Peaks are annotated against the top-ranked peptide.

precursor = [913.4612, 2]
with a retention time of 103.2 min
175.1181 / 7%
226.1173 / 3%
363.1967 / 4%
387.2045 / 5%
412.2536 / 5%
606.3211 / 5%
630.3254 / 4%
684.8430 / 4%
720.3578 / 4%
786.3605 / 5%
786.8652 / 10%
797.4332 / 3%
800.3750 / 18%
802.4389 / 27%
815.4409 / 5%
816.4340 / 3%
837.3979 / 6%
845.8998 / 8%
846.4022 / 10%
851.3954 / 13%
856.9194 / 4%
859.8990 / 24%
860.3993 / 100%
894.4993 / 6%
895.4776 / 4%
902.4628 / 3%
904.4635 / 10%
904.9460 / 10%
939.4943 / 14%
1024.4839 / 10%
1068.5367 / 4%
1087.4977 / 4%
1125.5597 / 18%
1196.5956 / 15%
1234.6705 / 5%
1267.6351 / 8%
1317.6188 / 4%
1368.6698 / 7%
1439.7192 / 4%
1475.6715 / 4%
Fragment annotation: 175.1181 y1 +R | 363.1967 y3 +ST | 606.3211 y6 +SGV | 802.4389 y8 +PV | 939.4943 y9 +H | 1068.5367 y10 +E | 1125.5597 y11 +G | 1196.5956 y12 +A | 1267.6351 y13 +A | 1368.6698 y14 +T | 684.8430 y14++ | 1439.7192 y15 +A | 720.3578 y15++ | 800.3750 y16++ +C(cam) | 856.9194 y17++ +L | 387.2045 b3 +LLC(cam) | 630.3254 b6 +ATA | 1024.4839 b10 | 904.4635 p-H2O++ | 904.9460 p-NH3++
ID: LLC(cam)ATAAGEHPVSGVSTR
Certainty: confident
Chemical formula: C76H128N24O26S; Calculated monoisotopic mass: 1824.9152 Da; Bond coverage: 13 of 17; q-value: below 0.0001; Measured neutral mass: 1824.908 Da

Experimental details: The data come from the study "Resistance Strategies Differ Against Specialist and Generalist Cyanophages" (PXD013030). Conditions of this sample: organism: Synechococcus; treatment: cyanophage infection. The peptides result from digestion with trypsin. Recorded with HCD fragmentation (instrument: Q Exactive).